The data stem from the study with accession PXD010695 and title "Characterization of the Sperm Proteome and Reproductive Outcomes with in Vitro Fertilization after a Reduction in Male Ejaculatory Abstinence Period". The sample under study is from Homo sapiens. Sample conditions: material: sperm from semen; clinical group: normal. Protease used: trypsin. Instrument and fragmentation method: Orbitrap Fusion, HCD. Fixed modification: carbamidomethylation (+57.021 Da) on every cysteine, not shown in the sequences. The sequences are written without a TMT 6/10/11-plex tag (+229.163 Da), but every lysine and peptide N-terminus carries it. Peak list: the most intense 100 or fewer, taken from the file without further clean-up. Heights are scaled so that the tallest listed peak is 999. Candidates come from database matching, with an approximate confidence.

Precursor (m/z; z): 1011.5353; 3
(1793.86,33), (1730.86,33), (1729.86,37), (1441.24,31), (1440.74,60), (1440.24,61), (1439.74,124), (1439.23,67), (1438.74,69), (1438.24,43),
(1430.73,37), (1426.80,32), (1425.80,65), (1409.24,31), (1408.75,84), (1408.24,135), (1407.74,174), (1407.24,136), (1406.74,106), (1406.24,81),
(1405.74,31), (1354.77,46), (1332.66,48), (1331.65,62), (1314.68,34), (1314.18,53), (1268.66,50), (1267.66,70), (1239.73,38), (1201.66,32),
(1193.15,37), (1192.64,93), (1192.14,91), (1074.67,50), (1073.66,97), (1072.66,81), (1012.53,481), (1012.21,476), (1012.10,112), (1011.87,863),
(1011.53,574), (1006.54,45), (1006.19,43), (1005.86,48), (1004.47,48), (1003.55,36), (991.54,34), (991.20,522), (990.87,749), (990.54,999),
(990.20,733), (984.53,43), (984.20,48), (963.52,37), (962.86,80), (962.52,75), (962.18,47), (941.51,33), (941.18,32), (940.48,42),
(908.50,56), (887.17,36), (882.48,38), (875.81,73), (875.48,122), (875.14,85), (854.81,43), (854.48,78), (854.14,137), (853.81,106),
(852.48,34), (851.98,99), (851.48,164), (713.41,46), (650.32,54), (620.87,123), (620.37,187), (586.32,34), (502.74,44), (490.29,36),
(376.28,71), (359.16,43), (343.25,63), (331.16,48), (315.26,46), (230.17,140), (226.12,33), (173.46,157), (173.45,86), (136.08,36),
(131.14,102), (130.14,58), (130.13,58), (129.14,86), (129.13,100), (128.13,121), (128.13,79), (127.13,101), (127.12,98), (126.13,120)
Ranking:
* LM(ox)CPQEIVDYIADKKDVYE, 99%
Chemical formula: C127[13C]12H221N26[15N]3O41S2 | Monoisotopic mass: 3031.5855 Da | Precursor error: -0.5 ppm | Bonds covered: 9 of 18 | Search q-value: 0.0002 | Measured neutral mass: 3031.584 Da
Explained peaks: [(126.13, "reporter"), (127.12, "reporter"), (127.13, "reporter"), (128.13, "reporter"), (128.13, "reporter"), (129.13, "reporter"), (129.14, "reporter"), (130.13, "reporter"), (130.14, "reporter"), (131.14, "reporter"), (136.08, "immonium Y"), (230.17, "intact tag"), (315.26, "a1"), (343.25, "b1"), (490.29, "b2"), (586.32, "b3-CH4SO"), (620.37, "y6(2+)"), (620.87, "y6(2+) 13C"), (650.32, "b3"), (713.41, "y8(2+)"), (851.48, "y10(2+)"), (851.98, "y10(2+) 13C"), (852.48, "y10(2+) 13C2"), (882.48, "y5"), (990.20, "p-CH4SO(3+)"), (990.54, "p-CH4SO(3+) 13C"), (990.87, "p-CH4SO(3+) 13C2"), (991.20, "p-CH4SO(3+) 13C3"), (1004.47, "b6"), (1005.86, "p-NH3(3+)"), (1006.19, "p-NH3(3+) 13C"), (1011.53, "p(3+)"), (1011.87, "p(3+) 13C"), (1012.21, "p(3+) 13C2"), (1192.14, "y16(2+)"), (1192.64, "y16(2+) 13C"), (1193.15, "y16(2+) 13C2"), (1239.73, "y6"), (1267.66, "b9-CH4SO"), (1268.66, "b9-CH4SO 13C"), (1331.65, "b9"), (1332.66, "b9 13C"), (1354.77, "y7"), (1425.80, "y8"), (1426.80, "y8 13C"), (1729.86, "b13-CH4SO"), (1730.86, "b13-CH4SO 13C"), (1793.86, "b13")]